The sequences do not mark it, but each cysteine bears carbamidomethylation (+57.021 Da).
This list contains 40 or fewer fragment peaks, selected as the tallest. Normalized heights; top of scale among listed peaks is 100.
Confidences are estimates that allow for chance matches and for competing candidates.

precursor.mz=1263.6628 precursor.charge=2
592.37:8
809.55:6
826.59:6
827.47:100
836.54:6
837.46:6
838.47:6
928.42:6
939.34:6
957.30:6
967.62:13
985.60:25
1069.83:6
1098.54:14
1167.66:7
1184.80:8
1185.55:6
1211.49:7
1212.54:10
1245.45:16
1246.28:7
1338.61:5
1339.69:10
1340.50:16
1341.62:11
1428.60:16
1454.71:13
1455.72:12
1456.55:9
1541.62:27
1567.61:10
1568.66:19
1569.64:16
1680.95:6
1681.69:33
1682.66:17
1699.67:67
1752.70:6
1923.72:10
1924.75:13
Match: DYVNQLNQILQVLGTPPDETLR (confidence 0.60) or something unlisted (confidence 0.40)
Observed mass: 2525.311 Da
Identified fragments: 592.37 [a5], 827.47 [y7], 928.42 [y8], 957.30 [b8-H2O], 985.60 [y9], 1098.54 [y10], 1428.60 [b12], 1541.62 [b13], 1681.69 [b15-H2O], 1682.66 [b15-H2O M+1], 1699.67 [b15]

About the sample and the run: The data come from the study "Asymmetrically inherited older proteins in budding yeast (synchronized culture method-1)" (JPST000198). The sample is from Saccharomyces cerevisiae. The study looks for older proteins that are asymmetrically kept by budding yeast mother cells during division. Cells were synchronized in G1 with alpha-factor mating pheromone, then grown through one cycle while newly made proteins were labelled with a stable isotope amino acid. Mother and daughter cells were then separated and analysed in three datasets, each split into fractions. Sample details: material: daughter cells; treatment: alpha-factor synchronization; time: one cell cycle after G1 release; fraction: fraction 1. Digestion of the proteins employed trypsin. Source instrument: LTQ Orbitrap. Fragment masses are of low resolution, good to about 0.5 m/z.